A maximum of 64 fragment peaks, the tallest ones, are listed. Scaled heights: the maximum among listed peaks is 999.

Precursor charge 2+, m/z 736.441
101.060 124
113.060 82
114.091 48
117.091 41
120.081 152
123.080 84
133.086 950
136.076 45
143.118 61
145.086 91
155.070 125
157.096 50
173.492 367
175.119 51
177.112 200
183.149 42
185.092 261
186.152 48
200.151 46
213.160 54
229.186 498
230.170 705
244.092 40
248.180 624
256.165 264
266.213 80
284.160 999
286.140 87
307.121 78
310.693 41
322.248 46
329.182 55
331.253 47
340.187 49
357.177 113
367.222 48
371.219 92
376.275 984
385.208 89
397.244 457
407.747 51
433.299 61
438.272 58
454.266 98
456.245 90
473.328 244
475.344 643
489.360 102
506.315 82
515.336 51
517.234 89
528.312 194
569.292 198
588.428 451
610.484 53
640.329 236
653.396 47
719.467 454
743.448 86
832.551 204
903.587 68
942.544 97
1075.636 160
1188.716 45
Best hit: (+42.01)-AAVLGDALMLVK(+229.16) (confidence 0.99)
Chemical formula: C64[13C]4H119N14[15N]O18S
Bond coverage: 10 of 11
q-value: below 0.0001
Precursor neutral mass: 1470.867 Da
Residues whose order the peaks leave open: A1-A2
Fragment annotation:
m/z 157.096: a2
m/z 185.092: b2
m/z 213.160: internal VL
m/z 230.170: intact tag
m/z 244.092: internal GDA
m/z 256.165: a3
m/z 284.160: b3
m/z 286.140: internal LGD
m/z 357.177: internal LGDA
m/z 376.275: y1
m/z 385.208: internal VLGD
m/z 397.244: b4
m/z 454.266: b5
m/z 475.344: y2
m/z 569.292: b6
m/z 588.428: y3
m/z 640.329: b7
m/z 719.467: y4
m/z 832.551: y5
m/z 903.587: y6
m/z 1075.636: y8
m/z 1188.716: y9

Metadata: Organism: Sus scrofa domesticus. Sample conditions: strain: Large White; material: myocardial tissue. Proteins were subjected to digestion with trypsin. Note that the data were acquired on Orbitrap Fusion with HCD fragmentation.